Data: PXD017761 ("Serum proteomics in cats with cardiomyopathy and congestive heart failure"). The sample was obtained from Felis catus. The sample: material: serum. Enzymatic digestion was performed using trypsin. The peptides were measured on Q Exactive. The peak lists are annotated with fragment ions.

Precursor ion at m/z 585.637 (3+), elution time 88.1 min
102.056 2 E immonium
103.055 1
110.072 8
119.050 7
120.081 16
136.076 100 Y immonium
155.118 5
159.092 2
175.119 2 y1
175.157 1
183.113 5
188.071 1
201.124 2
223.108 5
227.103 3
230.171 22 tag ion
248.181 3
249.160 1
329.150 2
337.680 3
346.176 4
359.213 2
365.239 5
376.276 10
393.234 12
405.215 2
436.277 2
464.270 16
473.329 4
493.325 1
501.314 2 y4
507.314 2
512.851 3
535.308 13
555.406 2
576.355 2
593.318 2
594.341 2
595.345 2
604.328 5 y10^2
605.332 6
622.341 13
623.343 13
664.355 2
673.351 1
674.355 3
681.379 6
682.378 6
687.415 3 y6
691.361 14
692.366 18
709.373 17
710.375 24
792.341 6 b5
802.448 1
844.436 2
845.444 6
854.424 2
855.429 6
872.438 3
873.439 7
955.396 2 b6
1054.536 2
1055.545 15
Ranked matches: {"(tmt)-SC(cam)AEDYLSVVLNR": "40%"}
Neutral mass: 1753.889 Da